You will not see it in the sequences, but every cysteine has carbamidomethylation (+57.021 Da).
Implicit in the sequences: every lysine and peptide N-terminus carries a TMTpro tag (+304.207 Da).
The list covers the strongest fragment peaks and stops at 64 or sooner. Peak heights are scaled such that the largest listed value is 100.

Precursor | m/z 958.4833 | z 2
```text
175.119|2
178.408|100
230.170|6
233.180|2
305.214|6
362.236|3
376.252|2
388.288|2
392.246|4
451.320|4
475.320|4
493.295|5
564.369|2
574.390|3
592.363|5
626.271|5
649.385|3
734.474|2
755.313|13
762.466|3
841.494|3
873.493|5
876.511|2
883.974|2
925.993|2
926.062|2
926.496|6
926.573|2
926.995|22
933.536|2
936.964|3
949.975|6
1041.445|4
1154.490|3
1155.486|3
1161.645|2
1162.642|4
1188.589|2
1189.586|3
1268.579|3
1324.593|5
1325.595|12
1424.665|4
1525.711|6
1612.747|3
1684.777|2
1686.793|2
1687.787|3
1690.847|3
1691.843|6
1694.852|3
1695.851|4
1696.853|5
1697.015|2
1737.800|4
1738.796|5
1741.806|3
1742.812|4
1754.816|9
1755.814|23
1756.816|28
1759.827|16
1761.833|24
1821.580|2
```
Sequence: STVGLNGLDESFCGR
P(correct): 99%
PTMs: only the fixed ones; Calculated mass: 1914.9430 Da; Error: +4.7 ppm; Explained intensity: 16%; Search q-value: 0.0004
Peak annotations: 755.313 (y6) | 305.214 (intact tag) | 626.271 (y5) | 592.363 (b3) | 1324.593 (y12) | 493.295 (b2) | 392.246 (b1) | 1162.642 (b9 isotope) | 649.385 (b4) | 1155.486 (y10 isotope) | 1154.490 (y10) | 762.466 (b5) | 1161.645 (b9) | 876.511 (b6) | 175.119 (y1) | 564.369 (a3) | 933.536 (b7) | 734.474 (a5)

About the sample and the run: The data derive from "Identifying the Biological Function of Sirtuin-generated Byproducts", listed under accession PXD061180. Species: Homo sapiens. Sample details: strain: HCT116; material: cell lysate; extract: soluble fraction after 48-58 °C heat gradient; multiplexed treatments: water control, O-acetyl-ADP-ribose, ADP-ribose, nicotinamide, NAD, AMP (1 mM each). Protein cleavage by trypsin. Mass spectrometer: Orbitrap Fusion Lumos. Fragmentation method: HCD.